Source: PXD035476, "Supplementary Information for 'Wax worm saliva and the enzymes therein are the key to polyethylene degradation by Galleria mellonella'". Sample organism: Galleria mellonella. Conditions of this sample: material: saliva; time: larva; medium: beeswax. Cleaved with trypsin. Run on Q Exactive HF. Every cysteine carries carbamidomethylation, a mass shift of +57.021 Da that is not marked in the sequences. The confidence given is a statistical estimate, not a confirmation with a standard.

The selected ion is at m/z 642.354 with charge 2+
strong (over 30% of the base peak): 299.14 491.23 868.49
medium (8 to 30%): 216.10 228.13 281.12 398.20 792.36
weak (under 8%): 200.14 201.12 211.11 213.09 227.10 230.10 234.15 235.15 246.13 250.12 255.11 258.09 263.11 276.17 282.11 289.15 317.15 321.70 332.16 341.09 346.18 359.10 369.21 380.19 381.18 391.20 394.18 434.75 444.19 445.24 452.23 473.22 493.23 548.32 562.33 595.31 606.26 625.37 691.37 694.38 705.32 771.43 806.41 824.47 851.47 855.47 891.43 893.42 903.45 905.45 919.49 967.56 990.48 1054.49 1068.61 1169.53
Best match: NTTVPEPTGIVR
Match confidence: 90%
Alternatives: none in contention
PTMs: none | Monoisotopic mass: 1282.6881 Da | Explained intensity: 50% | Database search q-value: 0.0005 | Protein: Possible lysine-specific histone demethylase 1-like (LOC113514762, A0ABM3MBA7) | Location: 406-417 | Protein's organism: Galleria mellonella | Stretches of unproven order: N1-T2, P7-R12
Fragment matches:
ion	m/z
y6(2+)	321.70
y7	771.43
y8	868.49
y8(2+)	434.75
y9	967.56
y10	1068.61
b2	216.10
b3	317.15
y6-NH3	625.37
y8-NH3	851.47
b3-H2O	299.14
b4-H2O	398.20
a3	289.15
TV internal	201.12
PE internal	227.10
PTGI internal	369.21
PEPTGI internal	595.31
Likely interfering peptide: INYVSVDPCSK (2+), giving b2 228.13, y2 234.15, b3 391.20, y3 394.18, y4 491.23, y5 606.26, y6 705.32, y7 792.36, y8 891.43, y9 1054.49